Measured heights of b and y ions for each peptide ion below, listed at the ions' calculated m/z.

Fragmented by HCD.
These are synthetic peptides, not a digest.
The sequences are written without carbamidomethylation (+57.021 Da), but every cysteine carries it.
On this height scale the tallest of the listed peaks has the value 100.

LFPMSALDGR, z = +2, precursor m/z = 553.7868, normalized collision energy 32
175.119 : 4 "y1" | 232.140 : 32 "y2" | 261.160 : 21 "b2"
347.167 : 5 "y3" | 375.184 : 1 "y7^2" | 423.711 : 88 "y8^2"
460.251 : 7 "y4" | 497.245 : 4 "y9^2" | 531.289 : 12 "y5"
618.321 : 92 "y6" | 749.361 : 44 "y7" | 846.414 : 100 "y8"
993.482 : 1 "y9"

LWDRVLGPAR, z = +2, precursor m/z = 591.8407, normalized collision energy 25
175.119 : 41 "y1" | 300.171 : 11 "b2" | 384.746 : 100 "y7^2"
400.230 : 13 "y4" | 442.259 : 5 "y8^2" | 513.314 : 8 "y5"
535.299 : 4 "y9^2" | 571.299 : 7 "b4" | 612.383 : 13 "y6"
670.367 : 6 "b5" | 783.451 : 14 "b6" | 840.473 : 7 "b7"
1008.562 : 28 "b9"

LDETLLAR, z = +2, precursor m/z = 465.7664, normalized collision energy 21
175.119 : 11 "y1" | 229.118 : 84 "b2" | 246.156 : 23 "y2"
358.161 : 24 "b3" | 359.240 : 42 "y3" | 459.209 : 14 "b4"
472.324 : 39 "y4" | 572.293 : 11 "b5" | 573.372 : 43 "y5"
702.414 : 100 "y6" | 817.441 : 57 "y7"

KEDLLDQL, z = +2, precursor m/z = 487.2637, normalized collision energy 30
132.102 : 100 "y1" | 258.145 : 8 "b2" | 260.160 : 10 "y2"
357.687 : 2 "b6^2" | 373.172 : 9 "b3" | 375.187 : 3 "y3"
486.256 : 26 "b4" | 599.340 : 33 "b5" | 714.367 : 34 "b6"
716.383 : 16 "y6" | 842.425 : 27 "b7"

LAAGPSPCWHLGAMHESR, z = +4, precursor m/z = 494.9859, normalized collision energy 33
175.119 : 43 "y1" | 185.128 : 68 "b2" | 262.151 : 29 "y2"
264.630 : 7 "y4^2" | 450.721 : 4 "y8^2" | 494.224 : 45 "y12^3"
519.251 : 20 "y9^2" | 523.235 : 5 "y13^3" | 528.253 : 27 "y4"
555.586 : 8 "y14^3" | 612.291 : 20 "y10^2" | 659.293 : 7 "y5"
692.306 : 28 "y11^2" | 730.330 : 4 "y6" | 740.832 : 100 "y12^2"
784.348 : 42 "y13^2" | 787.352 : 68 "y7" | 832.875 : 5 "y14^2"
861.385 : 4 "y15^2" | 900.436 : 42 "y8" | 1037.495 : 29 "y9"

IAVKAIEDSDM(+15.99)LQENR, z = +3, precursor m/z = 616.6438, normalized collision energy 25
175.119 : 5 "y1" | 185.128 : 16 "b2" | 273.635 : 6 "y4^2"
284.197 : 4 "b3" | 289.162 : 17 "y2" | 330.177 : 7 "y5^2"
363.231 : 1 "b7^2" | 403.695 : 18 "y6^2" | 412.292 : 2 "b4"
418.204 : 52 "y3" | 420.745 : 4 "b8^2" | 461.208 : 9 "y7^2"
464.261 : 4 "b9^2" | 483.329 : 6 "b5" | 504.724 : 5 "y8^2"
521.774 : 22 "b10^2" | 546.263 : 80 "y4" | 562.238 : 1 "y9^2"
595.292 : 100 "b11^2" | 596.413 : 18 "b6" | 626.759 : 3 "y10^2"
651.834 : 7 "b12^2" | 659.347 : 49 "y5" | 683.301 : 1 "y11^2"
715.863 : 9 "b13^2" | 725.456 : 15 "b7" | 780.385 : 3 "b14^2"
782.867 : 5 "y13^2" | 806.383 : 14 "y6" | 832.401 : 20 "y14^2"
840.483 : 15 "b8" | 867.920 : 13 "y15^2" | 921.409 : 5 "y7"
927.515 : 8 "b9" | 1008.441 : 1 "y8" | 1042.542 : 20 "b10"
1123.468 : 1 "y9" | 1189.577 : 17 "b11" | 1302.661 : 5 "b12"

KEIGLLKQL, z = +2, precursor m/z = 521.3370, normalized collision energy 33
132.102 : 21 "y1" | 258.145 : 30 "b2" | 260.160 : 50 "y2"
371.229 : 49 "b3" | 388.255 : 58 "y3" | 391.760 : 6 "b7^2"
428.250 : 13 "b4" | 455.790 : 36 "b8^2" | 501.340 : 30 "y4"
541.334 : 54 "b5" | 614.424 : 7 "y5" | 654.419 : 100 "b6"
671.445 : 71 "y6" | 782.513 : 87 "b7" | 784.529 : 54 "y7"
910.572 : 4 "b8" | 913.572 : 34 "y8"

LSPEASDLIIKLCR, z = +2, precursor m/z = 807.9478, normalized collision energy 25
175.119 : 3 "y1" | 448.234 : 2 "y3" | 576.329 : 6 "y4"
594.842 : 6 "y10^2" | 689.413 : 7 "y5" | 707.890 : 100 "y12^2"
751.406 : 12 "y13^2" | 915.581 : 7 "y7" | 1030.608 : 3 "y8"
1117.640 : 6 "y9" | 1188.677 : 2 "y10"

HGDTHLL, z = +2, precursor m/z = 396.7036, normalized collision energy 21
132.102 : 2 "y1" | 195.088 : 2 "b2" | 245.186 : 21 "y2"
274.614 : 90 "b5^2" | 310.115 : 10 "b3" | 331.156 : 100 "b6^2"
382.245 : 2 "y3" | 411.162 : 4 "b4" | 483.293 : 7 "y4"
548.221 : 68 "b5" | 598.320 : 2 "y5" | 655.341 : 14 "y6"
661.305 : 3 "b6"

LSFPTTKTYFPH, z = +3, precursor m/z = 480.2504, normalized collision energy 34
156.077 : 71 "y1" | 201.123 : 23 "b2" | 253.130 : 100 "y2"
396.706 : 4 "y6^2" | 400.198 : 15 "y3" | 447.229 : 7 "y7^2"
497.753 : 15 "y8^2" | 546.280 : 85 "y9^2" | 563.261 : 9 "y4"
619.814 : 10 "y10^2" | 642.337 : 2 "b11^2" | 663.330 : 4 "y11^2"
664.309 : 20 "y5" | 792.404 : 12 "y6" | 893.452 : 15 "y7"
994.499 : 14 "y8" | 1091.552 : 13 "y9"

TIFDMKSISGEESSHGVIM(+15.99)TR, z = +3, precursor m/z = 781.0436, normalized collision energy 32
175.119 : 33 "y1" | 215.139 : 100 "b2" | 276.167 : 9 "y2"
362.207 : 10 "b3" | 415.221 : 50 "y7^2" | 423.202 : 15 "y3"
458.737 : 11 "y8^2" | 477.234 : 37 "b4" | 502.253 : 13 "y9^2"
536.286 : 26 "y4" | 566.774 : 12 "y10^2" | 635.354 : 10 "y5"
659.806 : 14 "y12^2" | 692.376 : 66 "y6" | 703.322 : 53 "y13^2"
759.865 : 19 "y14^2" | 803.380 : 85 "y15^2" | 823.402 : 12 "b7"
829.435 : 20 "y7" | 867.428 : 56 "y16^2" | 916.467 : 10 "y8"
932.948 : 24 "y17^2" | 990.462 : 21 "y18^2" | 1003.499 : 12 "y9"
1063.996 : 43 "y19^2" | 1132.542 : 10 "y10" | 1405.638 : 14 "y13"

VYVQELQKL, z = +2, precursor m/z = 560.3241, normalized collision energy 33
132.102 : 2 "y1" | 260.197 : 40 "y2" | 263.139 : 100 "b2"
362.207 : 9 "b3" | 379.724 : 3 "y6^2" | 388.255 : 15 "y3"
429.258 : 2 "y7^2" | 490.266 : 2 "b4" | 501.340 : 18 "y4"
619.309 : 5 "b5" | 630.382 : 30 "y5" | 732.393 : 3 "b6"
758.441 : 39 "y6" | 857.509 : 85 "y7" | 860.451 : 2 "b7"
1020.572 : 25 "y8"

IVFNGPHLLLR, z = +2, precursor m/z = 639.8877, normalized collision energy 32
175.119 : 75 "y1" | 213.160 : 25 "b2" | 288.203 : 28 "y2"
401.287 : 14 "y3" | 403.256 : 20 "y7^2" | 460.277 : 20 "y8^2"
533.811 : 70 "y9^2" | 583.346 : 23 "y10^2" | 748.483 : 17 "y6"
765.404 : 16 "b7" | 805.504 : 47 "y7" | 919.547 : 41 "y8"
1066.616 : 100 "y9"